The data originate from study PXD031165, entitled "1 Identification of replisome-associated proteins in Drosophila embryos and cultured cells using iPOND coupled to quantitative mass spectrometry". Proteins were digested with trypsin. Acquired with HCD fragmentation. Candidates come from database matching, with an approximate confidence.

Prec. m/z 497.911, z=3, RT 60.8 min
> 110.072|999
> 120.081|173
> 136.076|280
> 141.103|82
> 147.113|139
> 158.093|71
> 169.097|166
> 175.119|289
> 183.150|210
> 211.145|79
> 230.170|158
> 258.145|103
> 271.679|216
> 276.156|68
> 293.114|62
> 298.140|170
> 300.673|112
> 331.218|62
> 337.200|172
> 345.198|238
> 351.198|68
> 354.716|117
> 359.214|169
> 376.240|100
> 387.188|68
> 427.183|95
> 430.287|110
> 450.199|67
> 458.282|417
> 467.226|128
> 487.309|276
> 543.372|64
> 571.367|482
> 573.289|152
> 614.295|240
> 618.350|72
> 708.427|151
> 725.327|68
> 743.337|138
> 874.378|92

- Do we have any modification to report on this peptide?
  Yes, it has a TMT 6/10/11-plex tag on K2.

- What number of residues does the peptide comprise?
  Its length is 9 residues.

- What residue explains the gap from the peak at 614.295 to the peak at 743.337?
  Gap 129.042: glutamate (E), residue mass 129.043.

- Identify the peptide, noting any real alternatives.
  EK(tmt)MMEFYER, confident

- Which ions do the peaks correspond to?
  {"immonium F": 120.08, "immonium Y": 136.08, "y1-NH3": 158.09, "y1": 175.12, "cleaved tag": 230.17, "b3-H2O++": 300.67, "y3-NH3": 450.20, "y3": 467.23, "b2": 487.31, "y4": 614.30, "b3": 618.35, "y5-H2O": 725.33, "y5": 743.34, "y6": 874.38}

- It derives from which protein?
  Complex I-49kD (ND-49, Q9V4E0), residues 213 to 221.

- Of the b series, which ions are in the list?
  b2 and b3.